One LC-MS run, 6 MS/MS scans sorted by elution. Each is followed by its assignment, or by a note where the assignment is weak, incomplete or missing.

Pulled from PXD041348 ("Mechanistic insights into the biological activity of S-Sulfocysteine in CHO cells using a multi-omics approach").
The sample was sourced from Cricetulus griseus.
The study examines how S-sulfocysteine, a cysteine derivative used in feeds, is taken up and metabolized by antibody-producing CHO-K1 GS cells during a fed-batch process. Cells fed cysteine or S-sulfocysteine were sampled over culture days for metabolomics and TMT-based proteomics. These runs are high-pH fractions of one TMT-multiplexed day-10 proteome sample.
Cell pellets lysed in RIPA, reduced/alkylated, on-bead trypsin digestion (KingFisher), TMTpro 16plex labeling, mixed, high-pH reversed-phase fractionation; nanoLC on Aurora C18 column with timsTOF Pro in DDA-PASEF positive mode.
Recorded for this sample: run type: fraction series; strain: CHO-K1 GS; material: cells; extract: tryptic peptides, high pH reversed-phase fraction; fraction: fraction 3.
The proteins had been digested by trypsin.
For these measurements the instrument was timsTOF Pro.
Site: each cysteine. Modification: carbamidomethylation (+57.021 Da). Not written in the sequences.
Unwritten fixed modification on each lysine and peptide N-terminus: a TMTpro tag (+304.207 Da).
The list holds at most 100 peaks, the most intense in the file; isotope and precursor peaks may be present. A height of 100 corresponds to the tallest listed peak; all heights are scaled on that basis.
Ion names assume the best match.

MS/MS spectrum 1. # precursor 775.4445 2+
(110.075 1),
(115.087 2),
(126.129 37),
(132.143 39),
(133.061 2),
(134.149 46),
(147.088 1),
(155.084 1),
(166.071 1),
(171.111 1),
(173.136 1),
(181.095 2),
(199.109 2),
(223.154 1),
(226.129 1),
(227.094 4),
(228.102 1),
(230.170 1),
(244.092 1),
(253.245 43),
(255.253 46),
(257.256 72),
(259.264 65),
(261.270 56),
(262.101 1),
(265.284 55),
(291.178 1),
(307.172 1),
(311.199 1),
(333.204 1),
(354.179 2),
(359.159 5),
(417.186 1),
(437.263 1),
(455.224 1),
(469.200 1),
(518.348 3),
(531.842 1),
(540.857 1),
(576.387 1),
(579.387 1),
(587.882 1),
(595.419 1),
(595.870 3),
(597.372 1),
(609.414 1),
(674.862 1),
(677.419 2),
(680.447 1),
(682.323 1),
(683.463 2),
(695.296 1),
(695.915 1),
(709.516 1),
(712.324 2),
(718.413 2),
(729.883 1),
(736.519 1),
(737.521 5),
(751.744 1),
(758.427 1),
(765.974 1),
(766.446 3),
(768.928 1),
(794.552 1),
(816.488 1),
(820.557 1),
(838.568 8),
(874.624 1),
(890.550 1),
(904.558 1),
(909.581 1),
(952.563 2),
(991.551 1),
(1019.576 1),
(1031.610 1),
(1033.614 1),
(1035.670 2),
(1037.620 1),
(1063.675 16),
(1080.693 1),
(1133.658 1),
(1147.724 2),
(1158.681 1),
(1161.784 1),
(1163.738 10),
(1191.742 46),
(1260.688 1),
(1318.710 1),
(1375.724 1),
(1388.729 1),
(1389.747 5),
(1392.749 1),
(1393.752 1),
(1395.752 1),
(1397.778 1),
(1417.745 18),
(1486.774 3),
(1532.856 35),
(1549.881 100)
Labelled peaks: 1549.881 (precursor), 134.149 (tag reporter), 1191.742 (b5), 132.143 (tag reporter), 126.129 (tag reporter), 1063.675 (b4), 1163.738 (a5), 838.568 (b2), 359.159 (y3), 737.521 (b1), 766.446 (precursor-H2O^2), 712.324 (y6), 695.296 (y6-NH3), 469.200 (y4-H2O), 709.516 (a1), 820.557 (b2-H2O), 244.092 (y2-H2O), 262.101 (y2)
Assignment: KTPQQPEN
Est. probability: 30%

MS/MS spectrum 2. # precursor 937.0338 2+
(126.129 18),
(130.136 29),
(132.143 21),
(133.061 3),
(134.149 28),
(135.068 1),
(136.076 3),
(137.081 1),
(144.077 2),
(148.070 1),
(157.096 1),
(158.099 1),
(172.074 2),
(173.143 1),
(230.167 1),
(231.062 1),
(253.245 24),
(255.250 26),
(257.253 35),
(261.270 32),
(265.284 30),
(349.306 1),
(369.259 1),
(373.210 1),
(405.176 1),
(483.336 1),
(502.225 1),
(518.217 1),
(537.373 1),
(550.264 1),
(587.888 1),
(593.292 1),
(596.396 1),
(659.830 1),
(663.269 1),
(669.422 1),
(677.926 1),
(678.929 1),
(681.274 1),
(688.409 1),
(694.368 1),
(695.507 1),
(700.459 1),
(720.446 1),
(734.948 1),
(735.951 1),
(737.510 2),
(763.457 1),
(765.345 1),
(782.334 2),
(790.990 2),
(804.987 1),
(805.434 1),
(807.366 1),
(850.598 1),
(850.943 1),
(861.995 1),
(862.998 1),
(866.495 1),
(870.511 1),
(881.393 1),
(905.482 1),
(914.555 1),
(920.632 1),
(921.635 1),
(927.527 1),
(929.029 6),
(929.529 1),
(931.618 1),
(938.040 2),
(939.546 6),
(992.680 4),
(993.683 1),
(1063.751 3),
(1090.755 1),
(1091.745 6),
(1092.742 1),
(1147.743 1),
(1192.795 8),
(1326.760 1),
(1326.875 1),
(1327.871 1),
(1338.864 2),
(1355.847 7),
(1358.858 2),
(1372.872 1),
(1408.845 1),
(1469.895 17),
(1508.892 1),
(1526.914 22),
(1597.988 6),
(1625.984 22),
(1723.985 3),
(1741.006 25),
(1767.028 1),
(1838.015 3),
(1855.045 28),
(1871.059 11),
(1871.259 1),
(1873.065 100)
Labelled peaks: 1873.065 (precursor), 130.136 (tag reporter), 134.149 (tag reporter), 1741.006 (b11), 1526.914 (b9), 1625.984 (b10), 132.143 (tag reporter), 126.129 (tag reporter), 1469.895 (b8), 1192.795 (b6), 1355.847 (b7), 1597.988 (a10), 1091.745 (b5), 992.680 (b4), 136.076 (immonium Y), 1063.751 (a5), 1723.985 (b11-NH3), 737.510 (b1), 782.334 (y7), 681.274 (y6), 881.393 (y8), 663.269 (y6-H2O), 850.598 (b2), 861.995 (b11-H2O^2), 587.888 (b6-H2O^2), 1092.742 (b5 M+1), 518.217 (y5), 669.422 (b7-H2O^2), 993.683 (b4 M+1), 804.987 (b10-NH3^2), 137.081 (immonium Y M+1), 1508.892 (b9-H2O), 231.062 (y2-NH3)
Assignment: KLAAVTYNGVDN
Est. probability: 99%
Chemical formula: C71[13C]14H139N17[15N]4O25
Precursor mass error: -3.8 ppm
Explained intensity: 57%
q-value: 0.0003

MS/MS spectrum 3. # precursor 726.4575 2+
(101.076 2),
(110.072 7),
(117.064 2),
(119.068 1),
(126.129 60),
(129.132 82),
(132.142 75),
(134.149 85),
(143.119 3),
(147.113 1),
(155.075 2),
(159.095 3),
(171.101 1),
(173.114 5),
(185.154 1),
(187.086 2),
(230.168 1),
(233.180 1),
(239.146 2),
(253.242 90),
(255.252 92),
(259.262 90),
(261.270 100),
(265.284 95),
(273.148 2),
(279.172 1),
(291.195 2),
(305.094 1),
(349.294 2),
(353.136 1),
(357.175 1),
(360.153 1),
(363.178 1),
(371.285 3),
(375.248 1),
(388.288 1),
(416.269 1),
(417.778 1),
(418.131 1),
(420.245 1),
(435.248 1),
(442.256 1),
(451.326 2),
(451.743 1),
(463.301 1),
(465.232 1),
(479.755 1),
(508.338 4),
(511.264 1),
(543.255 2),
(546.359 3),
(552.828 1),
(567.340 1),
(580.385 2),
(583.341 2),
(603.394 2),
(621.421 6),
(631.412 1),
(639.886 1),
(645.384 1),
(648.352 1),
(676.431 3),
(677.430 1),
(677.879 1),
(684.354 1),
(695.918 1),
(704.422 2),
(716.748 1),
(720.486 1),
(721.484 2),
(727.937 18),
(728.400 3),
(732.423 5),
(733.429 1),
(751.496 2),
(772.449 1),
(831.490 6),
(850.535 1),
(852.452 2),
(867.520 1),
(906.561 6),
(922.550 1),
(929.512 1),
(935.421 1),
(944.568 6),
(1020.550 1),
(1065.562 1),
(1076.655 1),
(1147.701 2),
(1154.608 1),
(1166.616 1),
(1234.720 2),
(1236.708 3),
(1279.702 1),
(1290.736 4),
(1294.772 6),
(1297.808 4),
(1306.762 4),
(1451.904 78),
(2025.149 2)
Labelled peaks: 134.149 (tag reporter), 129.132 (tag reporter), 1451.904 (precursor), 132.142 (tag reporter), 126.129 (tag reporter), 944.568 (b7), 906.561 (y6), 621.421 (y3), 831.490 (b6), 732.423 (b5), 508.338 (y2), 546.359 (b3), 451.326 (y1), 704.422 (a5), 720.486 (y4), 1076.655 (y8), 416.269 (y5-H2O^2), 733.429 (b5 M+1)
Assignment: AGIGEVLGK
Est. probability: 75%

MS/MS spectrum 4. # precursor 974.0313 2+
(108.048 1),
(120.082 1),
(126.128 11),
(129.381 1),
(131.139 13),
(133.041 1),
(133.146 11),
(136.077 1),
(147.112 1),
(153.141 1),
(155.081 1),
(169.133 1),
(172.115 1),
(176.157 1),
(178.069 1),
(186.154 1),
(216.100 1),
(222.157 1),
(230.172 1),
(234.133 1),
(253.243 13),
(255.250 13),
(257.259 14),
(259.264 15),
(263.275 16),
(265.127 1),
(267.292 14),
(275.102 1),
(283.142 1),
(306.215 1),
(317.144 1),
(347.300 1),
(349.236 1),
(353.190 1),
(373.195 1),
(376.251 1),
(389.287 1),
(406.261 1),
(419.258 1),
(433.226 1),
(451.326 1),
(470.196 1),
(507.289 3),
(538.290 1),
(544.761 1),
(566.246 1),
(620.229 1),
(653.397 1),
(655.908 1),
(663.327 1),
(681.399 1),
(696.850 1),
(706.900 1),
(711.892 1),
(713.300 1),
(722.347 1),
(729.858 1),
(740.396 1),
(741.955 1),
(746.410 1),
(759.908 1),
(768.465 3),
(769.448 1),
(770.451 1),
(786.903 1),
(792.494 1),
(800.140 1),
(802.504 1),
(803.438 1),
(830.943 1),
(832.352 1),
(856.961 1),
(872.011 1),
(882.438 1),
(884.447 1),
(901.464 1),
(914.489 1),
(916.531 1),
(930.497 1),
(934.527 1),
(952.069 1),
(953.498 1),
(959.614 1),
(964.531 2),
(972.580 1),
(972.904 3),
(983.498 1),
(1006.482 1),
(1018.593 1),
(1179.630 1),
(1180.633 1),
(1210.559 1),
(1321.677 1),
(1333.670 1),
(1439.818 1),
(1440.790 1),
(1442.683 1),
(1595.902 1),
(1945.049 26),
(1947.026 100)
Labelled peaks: 131.139 (tag reporter), 126.128 (tag reporter), 133.146 (tag reporter), 507.289 (b2), 768.465 (y4), 983.498 (b6), 376.251 (b1), 451.326 (y1), 882.438 (b5), 1333.670 (b10), 136.077 (immonium Y), 711.892 (y10-H2O^2), 653.397 (y3-H2O), 1440.790 (y10)
Assignment: AMPYDTPVPGYK
Est. probability: 85%
Chemical formula: C78[13C]14H141N15[15N]4O24S
Precursor mass error: +0.6 ppm
Explained intensity: 16%
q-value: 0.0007

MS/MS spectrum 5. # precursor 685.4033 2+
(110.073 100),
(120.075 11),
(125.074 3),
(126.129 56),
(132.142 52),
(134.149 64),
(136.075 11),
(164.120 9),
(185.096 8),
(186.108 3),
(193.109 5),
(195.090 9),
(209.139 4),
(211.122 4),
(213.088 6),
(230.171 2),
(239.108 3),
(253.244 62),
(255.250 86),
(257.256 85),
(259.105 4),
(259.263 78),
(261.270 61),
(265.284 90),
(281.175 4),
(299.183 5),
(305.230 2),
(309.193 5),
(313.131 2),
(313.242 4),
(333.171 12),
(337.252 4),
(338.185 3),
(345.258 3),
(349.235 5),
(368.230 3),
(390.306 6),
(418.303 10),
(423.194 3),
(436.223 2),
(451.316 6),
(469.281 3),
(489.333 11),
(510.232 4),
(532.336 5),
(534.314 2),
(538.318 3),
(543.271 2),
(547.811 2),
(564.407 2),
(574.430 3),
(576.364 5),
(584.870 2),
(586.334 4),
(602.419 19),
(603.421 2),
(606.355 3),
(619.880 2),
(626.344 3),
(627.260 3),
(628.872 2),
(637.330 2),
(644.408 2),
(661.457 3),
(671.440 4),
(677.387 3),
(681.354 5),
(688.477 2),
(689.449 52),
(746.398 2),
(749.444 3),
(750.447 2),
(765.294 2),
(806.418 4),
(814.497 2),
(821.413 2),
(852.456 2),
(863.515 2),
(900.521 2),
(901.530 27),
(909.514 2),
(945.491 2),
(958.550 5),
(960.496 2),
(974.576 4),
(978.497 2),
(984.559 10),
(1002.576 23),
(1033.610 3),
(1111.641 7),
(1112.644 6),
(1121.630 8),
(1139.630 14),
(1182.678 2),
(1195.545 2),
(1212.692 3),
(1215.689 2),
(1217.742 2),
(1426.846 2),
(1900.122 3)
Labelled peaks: 110.073 (immonium H), 134.149 (tag reporter), 126.129 (tag reporter), 689.449 (b4), 132.142 (tag reporter), 901.530 (b6), 1002.576 (b7), 602.419 (b3), 1139.630 (b8), 489.333 (b2), 418.303 (b1), 984.559 (b7-H2O), 1121.630 (b8-H2O), 1111.641 (a8), 1112.644 (a8 M+1), 390.306 (a1), 681.354 (y6), 974.576 (a7), 671.440 (b4-H2O), 469.281 (y4), 661.457 (a4), 368.230 (y3), 574.430 (a3), 603.421 (b3 M+1)
Assignment: LALSPDTHVL
Est. probability: 99%
Chemical formula: C56[13C]7H105N13[15N]2O18
Precursor mass error: -1.2 ppm
Explained intensity: 41%
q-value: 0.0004

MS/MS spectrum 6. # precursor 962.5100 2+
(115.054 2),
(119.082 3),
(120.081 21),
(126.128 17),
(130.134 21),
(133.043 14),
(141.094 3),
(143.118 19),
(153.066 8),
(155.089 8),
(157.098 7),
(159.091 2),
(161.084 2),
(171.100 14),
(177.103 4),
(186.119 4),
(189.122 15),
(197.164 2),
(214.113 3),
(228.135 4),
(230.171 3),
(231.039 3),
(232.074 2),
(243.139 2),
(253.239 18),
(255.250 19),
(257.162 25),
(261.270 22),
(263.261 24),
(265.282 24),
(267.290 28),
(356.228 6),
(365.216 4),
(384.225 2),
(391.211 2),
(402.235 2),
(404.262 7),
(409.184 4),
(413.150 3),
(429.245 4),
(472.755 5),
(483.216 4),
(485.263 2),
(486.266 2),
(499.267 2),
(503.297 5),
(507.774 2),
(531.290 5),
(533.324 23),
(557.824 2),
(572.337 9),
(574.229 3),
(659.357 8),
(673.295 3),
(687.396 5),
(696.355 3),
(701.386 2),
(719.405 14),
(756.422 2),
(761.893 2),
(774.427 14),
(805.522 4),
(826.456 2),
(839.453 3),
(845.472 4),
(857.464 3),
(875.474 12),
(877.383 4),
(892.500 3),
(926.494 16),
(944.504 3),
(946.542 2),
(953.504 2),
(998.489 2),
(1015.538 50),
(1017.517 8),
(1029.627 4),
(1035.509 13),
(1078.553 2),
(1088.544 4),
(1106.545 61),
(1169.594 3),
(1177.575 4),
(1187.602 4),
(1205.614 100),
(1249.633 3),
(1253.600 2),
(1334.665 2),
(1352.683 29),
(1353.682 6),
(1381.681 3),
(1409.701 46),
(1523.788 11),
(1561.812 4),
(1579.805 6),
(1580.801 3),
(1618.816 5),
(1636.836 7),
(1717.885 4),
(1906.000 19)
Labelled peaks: 1205.614 (b9), 1106.545 (b8), 1409.701 (b11), 1352.683 (b10), 533.324 (b2), 130.134 (tag reporter), 120.081 (immonium F), 126.128 (tag reporter), 189.122 (y2), 719.405 (y8), 133.043 (immonium C(cam)), 774.427 (b5), 1035.509 (b7), 875.474 (b6), 572.337 (y7), 1636.836 (b14), 157.098 (int GV), 1353.682 (b10 M+1), 1579.805 (b13), 1618.816 (b14-H2O), 687.396 (b4), 228.135 (int GLG), 1088.544 (b8-H2O), 1561.812 (b13-H2O), 1717.885 (b15-H2O), 1187.602 (b9-H2O), 1580.801 (b13 M+1), 857.464 (b6-H2O), 574.229 (int PGSTCA), 756.422 (b5-H2O), 1334.665 (b10-H2O), 402.235 (y5), 953.504 (precursor-H2O^2), 232.074 (int CA), 1078.553 (a8)
Assignment: VEPGSTCAVFGLGGVGL
Est. probability: 99%
Chemical formula: C79[13C]7H139N19[15N]2O26S
Precursor mass error: -2.2 ppm
Explained intensity: 51%
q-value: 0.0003